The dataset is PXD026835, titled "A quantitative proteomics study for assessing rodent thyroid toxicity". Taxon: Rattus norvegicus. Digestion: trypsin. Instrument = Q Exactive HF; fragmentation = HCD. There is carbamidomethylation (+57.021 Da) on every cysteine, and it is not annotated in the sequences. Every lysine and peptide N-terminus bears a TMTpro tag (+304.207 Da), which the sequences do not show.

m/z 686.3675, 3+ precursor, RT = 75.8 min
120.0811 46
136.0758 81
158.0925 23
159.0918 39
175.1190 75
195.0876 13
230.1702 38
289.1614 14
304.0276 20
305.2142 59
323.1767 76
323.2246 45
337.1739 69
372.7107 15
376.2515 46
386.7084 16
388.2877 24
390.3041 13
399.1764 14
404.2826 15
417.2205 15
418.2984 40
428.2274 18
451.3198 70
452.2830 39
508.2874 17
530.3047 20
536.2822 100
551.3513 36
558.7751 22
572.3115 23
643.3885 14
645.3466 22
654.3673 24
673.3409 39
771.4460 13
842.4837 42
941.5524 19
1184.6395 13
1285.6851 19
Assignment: ACHVTNEVAQLIQGGR
P(correct): 99%
Theoretical neutral mass: 2056.0808 Da
Precursor mass error: -0.1 ppm
Share of listed intensity explained: 50%
Backbone bonds with an ion: 13 of 15
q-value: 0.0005
Neutral mass: 2056.081 Da
Cleavage: one end was not made by the enzyme
Peak assignments:
120.0811 46 unassigned
136.0758 81 unassigned
158.0925 23 y1-NH3
159.0918 39 unassigned
175.1190 75 y1
195.0876 13 unassigned
230.1702 38 unassigned
289.1614 14 y3
304.0276 20 unassigned
305.2142 59 whole tag
323.1767 76 unassigned
323.2246 45 unassigned
337.1739 69 b3²⁺
372.7107 15 unassigned
376.2515 46 b1
386.7084 16 b4²⁺
388.2877 24 unassigned
390.3041 13 unassigned
399.1764 14 unassigned
404.2826 15 unassigned
417.2205 15 y4
418.2984 40 unassigned
428.2274 18 b5-H2O²⁺
451.3198 70 unassigned
452.2830 39 unassigned
508.2874 17 a2
530.3047 20 y5
536.2822 100 b2
551.3513 36 unassigned
558.7751 22 b7²⁺
572.3115 23 unassigned
643.3885 14 y6
645.3466 22 a3
654.3673 24 unassigned
673.3409 39 b3
771.4460 13 y7
842.4837 42 y8
941.5524 19 y9
1184.6395 13 y11
1285.6851 19 y12